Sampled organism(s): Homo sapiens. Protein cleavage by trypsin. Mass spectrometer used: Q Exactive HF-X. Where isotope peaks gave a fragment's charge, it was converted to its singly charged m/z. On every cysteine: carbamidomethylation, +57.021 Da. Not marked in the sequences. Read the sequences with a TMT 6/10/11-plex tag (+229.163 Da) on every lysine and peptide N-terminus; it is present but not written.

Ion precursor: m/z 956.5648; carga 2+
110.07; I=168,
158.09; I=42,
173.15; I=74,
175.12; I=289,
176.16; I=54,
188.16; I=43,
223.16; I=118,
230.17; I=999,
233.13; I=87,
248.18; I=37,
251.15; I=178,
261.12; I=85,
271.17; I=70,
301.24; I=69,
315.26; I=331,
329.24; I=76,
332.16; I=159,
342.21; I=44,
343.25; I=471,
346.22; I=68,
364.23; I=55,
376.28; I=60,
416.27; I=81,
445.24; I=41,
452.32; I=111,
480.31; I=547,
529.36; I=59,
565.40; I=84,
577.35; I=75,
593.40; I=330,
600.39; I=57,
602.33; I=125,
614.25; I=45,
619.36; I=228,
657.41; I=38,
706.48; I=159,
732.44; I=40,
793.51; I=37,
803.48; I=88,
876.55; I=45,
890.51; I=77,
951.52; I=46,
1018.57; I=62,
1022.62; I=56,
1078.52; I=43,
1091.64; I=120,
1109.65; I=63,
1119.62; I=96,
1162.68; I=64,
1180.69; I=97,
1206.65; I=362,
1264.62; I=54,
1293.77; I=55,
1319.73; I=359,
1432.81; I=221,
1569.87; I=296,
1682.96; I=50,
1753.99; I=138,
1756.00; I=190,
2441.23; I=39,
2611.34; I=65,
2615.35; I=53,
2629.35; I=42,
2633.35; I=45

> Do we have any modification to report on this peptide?
None to report.

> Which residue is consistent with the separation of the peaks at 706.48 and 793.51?
Here the gap is 87.03, a match for serine (S) with its residue mass of 87.03.

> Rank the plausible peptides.
1. IHLISTQSAIPYALR (confidence 0.99)

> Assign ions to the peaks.
175.12 (y1) | 619.36 (y5) | 732.44 (y6) | 803.48 (y7) | 890.51 (y8) | 1018.57 (y9) | 1119.62 (y10) | 1206.65 (y11) | 1319.73 (y12) | 1432.81 (y13) | 1569.87 (y14) | 343.25 (b1) | 480.31 (b2) | 593.40 (b3) | 706.48 (b4) | 793.51 (b5) | 1022.62 (b7) | 1109.65 (b8) | 1180.69 (b9) | 1293.77 (b10) | 158.09 (y1-NH3) | 342.21 (y3-NH3) | 602.33 (y5-NH3) | 876.55 (b6-H2O) | 1091.64 (b8-H2O) | 1162.68 (b9-H2O) | 315.26 (a1) | 452.32 (a2) | 565.40 (a3) | 223.16 (int(HL-CO)) | 233.13 (int(PY-CO)) | 251.15 (int(HL)) | 261.12 (int(PY)) | 332.16 (int(PYA)) | 364.23 (int(HLI)) | 445.24 (int(AIPY)) | 110.07 (immonium H) | 230.17 (tag ion)

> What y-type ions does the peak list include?
y1, y5, y6, y7, y8, y9, y10, y11, y12, y13 and y14.

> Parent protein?
Fibrinogen gamma chain (FGG, P02679), residues 259 to 273.